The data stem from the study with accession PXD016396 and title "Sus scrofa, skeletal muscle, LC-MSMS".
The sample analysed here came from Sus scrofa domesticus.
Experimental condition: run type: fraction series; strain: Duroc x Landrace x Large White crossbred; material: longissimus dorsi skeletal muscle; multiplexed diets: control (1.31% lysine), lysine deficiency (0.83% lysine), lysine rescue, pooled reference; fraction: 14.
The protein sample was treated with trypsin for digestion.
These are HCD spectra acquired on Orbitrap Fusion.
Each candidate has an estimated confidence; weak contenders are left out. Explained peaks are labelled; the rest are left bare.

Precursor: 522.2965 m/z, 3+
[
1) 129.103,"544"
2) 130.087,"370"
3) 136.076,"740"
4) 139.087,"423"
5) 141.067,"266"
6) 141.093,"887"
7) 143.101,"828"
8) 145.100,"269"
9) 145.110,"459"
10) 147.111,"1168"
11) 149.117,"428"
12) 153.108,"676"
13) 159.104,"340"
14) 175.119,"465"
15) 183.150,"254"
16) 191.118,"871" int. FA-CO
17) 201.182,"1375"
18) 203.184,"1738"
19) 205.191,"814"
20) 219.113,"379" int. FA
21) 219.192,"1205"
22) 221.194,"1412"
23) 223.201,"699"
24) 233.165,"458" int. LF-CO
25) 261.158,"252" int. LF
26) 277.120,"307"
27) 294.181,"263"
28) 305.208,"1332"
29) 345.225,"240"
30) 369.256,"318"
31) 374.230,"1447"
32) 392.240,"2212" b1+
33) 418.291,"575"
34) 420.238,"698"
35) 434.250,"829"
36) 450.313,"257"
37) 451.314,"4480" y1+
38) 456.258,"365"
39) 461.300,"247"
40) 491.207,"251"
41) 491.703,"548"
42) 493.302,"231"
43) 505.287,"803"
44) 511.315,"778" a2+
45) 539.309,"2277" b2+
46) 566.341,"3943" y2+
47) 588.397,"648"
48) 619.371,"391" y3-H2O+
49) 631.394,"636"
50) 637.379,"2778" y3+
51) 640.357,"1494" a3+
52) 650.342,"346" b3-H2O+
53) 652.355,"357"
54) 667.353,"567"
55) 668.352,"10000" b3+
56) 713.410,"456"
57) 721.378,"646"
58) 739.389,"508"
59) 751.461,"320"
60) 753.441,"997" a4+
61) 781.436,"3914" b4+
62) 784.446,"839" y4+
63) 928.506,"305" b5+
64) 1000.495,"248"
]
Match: (+304.21)-SFELFADK(+304.21) (confident)
Modified residues: an iTRAQ 8-plex tag on the N-terminus and an iTRAQ 8-plex tag on K8
Elemental formula: C59[13C]14H113N15[15N]2O20
Theoretical neutral mass: 1563.8758 Da
Matched intensity: 56%
Bonds covered: 7 of 7
Observed mass: 1563.868 Da
Order not fixed by the main ion series: none